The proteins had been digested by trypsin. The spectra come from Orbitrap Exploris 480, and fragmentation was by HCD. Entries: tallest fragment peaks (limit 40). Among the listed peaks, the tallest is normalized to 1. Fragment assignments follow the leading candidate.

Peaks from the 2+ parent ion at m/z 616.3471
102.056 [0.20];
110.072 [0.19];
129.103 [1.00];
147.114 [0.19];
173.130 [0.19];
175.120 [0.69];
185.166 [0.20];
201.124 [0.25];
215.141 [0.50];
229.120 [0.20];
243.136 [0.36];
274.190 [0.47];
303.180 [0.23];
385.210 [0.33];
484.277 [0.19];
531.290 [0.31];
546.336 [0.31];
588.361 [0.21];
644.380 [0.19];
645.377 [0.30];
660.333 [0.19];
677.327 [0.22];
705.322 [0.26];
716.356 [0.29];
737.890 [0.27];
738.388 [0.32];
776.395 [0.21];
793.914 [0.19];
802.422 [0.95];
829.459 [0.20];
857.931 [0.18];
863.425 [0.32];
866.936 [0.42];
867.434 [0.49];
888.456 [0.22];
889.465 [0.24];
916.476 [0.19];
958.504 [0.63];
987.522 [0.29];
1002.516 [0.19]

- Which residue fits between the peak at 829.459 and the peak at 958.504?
  The interval measures 129.045 and matches glutamate (E), residue mass 129.043.

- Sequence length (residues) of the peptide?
  10 amino acid residues.

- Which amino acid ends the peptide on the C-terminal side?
  R = arginine.

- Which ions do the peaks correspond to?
  y1 (175.120); y2 (274.190); y6 (716.356); y7 (863.425); b7 (829.459); b8 (958.504); y8-NH3 (1002.516); a2 (185.166); imm E (102.056)

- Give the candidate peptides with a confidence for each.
  VLRFPSEEVR - very high

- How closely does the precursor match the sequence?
  Theoretical m/z 616.3433; mass error +6.1 ppm.

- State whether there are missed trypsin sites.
  Missed cleavages: 1; C-terminal to R3.